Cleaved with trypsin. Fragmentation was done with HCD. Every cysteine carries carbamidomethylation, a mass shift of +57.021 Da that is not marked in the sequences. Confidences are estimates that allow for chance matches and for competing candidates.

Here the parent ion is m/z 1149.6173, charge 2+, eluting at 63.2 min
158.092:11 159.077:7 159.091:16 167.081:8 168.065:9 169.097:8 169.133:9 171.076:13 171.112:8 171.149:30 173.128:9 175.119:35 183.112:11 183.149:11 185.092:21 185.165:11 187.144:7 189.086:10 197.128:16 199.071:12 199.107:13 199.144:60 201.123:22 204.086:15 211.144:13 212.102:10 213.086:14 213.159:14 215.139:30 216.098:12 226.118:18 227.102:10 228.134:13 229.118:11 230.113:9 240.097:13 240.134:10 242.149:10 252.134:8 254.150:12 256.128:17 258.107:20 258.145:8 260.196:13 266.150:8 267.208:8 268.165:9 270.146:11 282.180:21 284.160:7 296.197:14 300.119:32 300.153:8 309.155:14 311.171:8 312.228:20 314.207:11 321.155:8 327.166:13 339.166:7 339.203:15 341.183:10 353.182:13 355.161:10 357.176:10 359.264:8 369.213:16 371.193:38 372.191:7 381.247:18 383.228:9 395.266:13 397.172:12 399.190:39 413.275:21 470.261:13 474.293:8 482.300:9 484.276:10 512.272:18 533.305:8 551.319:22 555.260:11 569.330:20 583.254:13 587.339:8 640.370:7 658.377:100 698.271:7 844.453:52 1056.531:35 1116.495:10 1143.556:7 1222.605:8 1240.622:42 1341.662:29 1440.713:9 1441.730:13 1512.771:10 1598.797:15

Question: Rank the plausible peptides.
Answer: VVITSSISAVTPSPDWPSDVIK (confidence 99%)

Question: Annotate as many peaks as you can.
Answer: 658.38 [y6]; 199.14 [b2]; 844.45 [y7]; 1240.62 [y11]; 399.19 [int(PSDV)]; 1056.53 [y9]; 300.12 [int(SPD)]; 171.15 [a2]; 1341.66 [y12]; 413.28 [b4]; 569.33 [b6-H2O]; 312.23 [b3]; 512.27 [int(PSDVI)]; 369.21 [int(AVTP)]; 159.09 [imm W]; 1598.80 [y15]; 296.20 [int(VIT-H2O)]; 583.25 [int(PSPDW)]; 395.27 [b4-H2O]; 260.20 [y2]; 397.17 [int(PSPD)]; 314.21 [int(VIT)]; 240.13 [int(SAV-H2O)]; 482.30 [b5-H2O]; 258.15 [int(SAV)]; 474.29 [y4]; 359.26 [y3]; 1222.61 [y11-H2O]; 587.34 [b6]; 1143.56 [y10]; 640.37 [y6-H2O]

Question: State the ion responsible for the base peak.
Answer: Identity of m/z 658.377: y6 - the last 6 residues (PSDVIK), charge 1+.